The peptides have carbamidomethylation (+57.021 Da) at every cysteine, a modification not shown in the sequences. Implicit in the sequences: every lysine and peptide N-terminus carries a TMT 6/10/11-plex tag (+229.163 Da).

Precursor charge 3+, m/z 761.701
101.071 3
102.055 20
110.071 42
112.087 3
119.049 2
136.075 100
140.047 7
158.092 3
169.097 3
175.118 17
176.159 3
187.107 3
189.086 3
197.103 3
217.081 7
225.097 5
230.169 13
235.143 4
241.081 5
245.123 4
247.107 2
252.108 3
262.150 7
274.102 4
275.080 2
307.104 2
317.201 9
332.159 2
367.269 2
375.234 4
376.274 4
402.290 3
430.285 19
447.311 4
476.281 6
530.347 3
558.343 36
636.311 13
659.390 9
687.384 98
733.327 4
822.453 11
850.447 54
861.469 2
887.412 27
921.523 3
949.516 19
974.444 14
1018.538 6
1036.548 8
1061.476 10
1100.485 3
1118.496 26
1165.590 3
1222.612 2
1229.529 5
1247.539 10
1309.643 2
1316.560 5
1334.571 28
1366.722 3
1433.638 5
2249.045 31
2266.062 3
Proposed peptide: SLQEYVSEGSSHNCTLSR
Match probability: 0.99
Alternative assignments: n/a
Mods: only the fixed ones
Elemental formula: C91[13C]4H152N27[15N]O35S
Theoretical neutral mass: 2282.0800 Da
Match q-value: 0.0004
Protein's organism: Nematostella vectensis
Annotated peaks: 101.071 [imm Q], 102.055 [imm E], 110.071 [imm H], 112.087 [imm R-NH3], 136.075 [imm Y], 158.092 [y1-NH3], 169.097 [VS-H2O internal], 175.118 [y1], 187.107 [VS internal], 189.086 [SE-CO internal], 197.103 [SH-CO internal], 217.081 [SE internal], 225.097 [SH internal], 230.169 [whole tag], 245.123 [y2-NH3], 252.108 [HN internal], 262.150 [y2], 274.102 [SEG internal], 275.080 [NC internal], 317.201 [b1], 375.234 [y3], 402.290 [a2], 430.285 [b2], 476.281 [y4], 530.347 [a3], 558.343 [b3], 636.311 [y5], 659.390 [a4], 687.384 [b4], 733.327 [y6-NH3], 822.453 [a5], 850.447 [b5], 887.412 [y7], 921.523 [a6], 949.516 [b6], 974.444 [y8], 1018.538 [b7-H2O], 1036.548 [b7], 1061.476 [y9], 1100.485 [y10-H2O], 1118.496 [y10], 1165.590 [b8], 1222.612 [b9], 1229.529 [y11-H2O], 1247.539 [y11], 1309.643 [b10], 1316.560 [y12-H2O], 1334.571 [y12], 1433.638 [y13]

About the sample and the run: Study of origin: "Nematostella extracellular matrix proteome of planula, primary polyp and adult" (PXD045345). The sample analysed here came from Nematostella vectensis. Conditions of this sample: material: decellularized mesoglea (extracellular matrix). enzyme=trypsin. Data acquired on Q Exactive.